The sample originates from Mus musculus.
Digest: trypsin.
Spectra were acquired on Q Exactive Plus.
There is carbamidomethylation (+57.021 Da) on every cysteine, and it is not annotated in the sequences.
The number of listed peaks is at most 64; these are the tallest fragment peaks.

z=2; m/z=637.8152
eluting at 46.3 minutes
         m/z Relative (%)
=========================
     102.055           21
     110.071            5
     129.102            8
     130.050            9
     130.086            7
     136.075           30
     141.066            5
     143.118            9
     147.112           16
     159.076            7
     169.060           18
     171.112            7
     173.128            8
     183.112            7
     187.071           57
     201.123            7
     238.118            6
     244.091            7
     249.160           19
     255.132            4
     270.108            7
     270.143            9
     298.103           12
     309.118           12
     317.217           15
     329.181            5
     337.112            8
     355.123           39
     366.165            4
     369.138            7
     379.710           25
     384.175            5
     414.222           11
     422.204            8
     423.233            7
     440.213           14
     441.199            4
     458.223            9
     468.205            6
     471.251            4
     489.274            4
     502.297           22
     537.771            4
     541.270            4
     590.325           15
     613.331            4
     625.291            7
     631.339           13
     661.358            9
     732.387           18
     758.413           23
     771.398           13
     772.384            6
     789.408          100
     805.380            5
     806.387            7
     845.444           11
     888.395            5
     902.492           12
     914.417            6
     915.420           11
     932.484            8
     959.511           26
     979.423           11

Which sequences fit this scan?
EGEGLGTEGQGIK
Match confidence: 0.99

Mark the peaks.
102.06 = a1+, 129.10 = y1-H2O+, 130.09 = y1-NH3+, 143.12 = int(GL-CO), 147.11 = y1+, 159.08 = a2+, 169.06 = b2-H2O+, 171.11 = int(GL), 187.07 = b2+, 244.09 = int(GEG), 298.10 = b3-H2O+, 317.22 = y3+, 329.18 = int(GLGT), 355.12 = b4-H2O+, 468.21 = b5-H2O+, 471.25 = y10-H2O++, 502.30 = y5+, 613.33 = y6-H2O+, 631.34 = y6+, 732.39 = y7+, 771.40 = y8-H2O+, 772.38 = y8-NH3+, 789.41 = y8+, 902.49 = y9+, 959.51 = y10+

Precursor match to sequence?
Using the theoretical m/z of 637.8148, one obtains an error of +0.7 ppm.